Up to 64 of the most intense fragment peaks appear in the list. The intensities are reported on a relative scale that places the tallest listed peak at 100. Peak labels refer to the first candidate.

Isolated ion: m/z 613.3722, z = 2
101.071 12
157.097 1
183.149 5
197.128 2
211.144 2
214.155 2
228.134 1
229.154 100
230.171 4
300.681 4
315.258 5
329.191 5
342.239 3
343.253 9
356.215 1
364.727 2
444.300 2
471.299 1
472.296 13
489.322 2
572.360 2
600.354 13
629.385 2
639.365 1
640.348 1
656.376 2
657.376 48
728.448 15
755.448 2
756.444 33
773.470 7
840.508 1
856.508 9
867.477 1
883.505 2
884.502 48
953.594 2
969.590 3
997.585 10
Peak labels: {"y2 +PL": 229.15, "y3 +L": 342.24, "b1 +(tmt)-L": 343.25, "b2 +E": 472.30, "b3 +Q": 600.35, "b4 +G": 657.38, "b5 +V": 756.44, "b6 +Q": 884.50, "b7 +L": 997.59, "y2-H2O": 211.14, "b4-H2O": 639.37, "b4-NH3": 640.35, "b6-NH3": 867.48, "a1": 315.26, "a2": 444.30, "a3": 572.36, "a4": 629.39, "a5": 728.45, "a6": 856.51, "a7": 969.59, "internal GV": 157.10, "internal VQ": 228.13, "Imm-Q": 101.07, "cleaved tag": 230.17}
Best hit: (tmt)-LEQGVQLPL
ID confidence: high
PTMs: a TMT 6/10/11-plex tag on the N-terminus | Formula: C53[13C]4H97N12[15N]O16 | Theoretical neutral mass: 1224.7281 Da | Matched intensity: 89% | Protein's organism: Equus caballus | Observed mass: 1224.730 Da | Termini: one end was not made by the enzyme

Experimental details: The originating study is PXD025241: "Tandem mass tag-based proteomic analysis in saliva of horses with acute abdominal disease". Sample organism: Equus caballus. Conditions of this sample: material: saliva; mixed conditions: acute abdominal disease and healthy horses with pooled internal standard. Protein cleavage by trypsin. The spectra were recorded on Q Exactive Plus.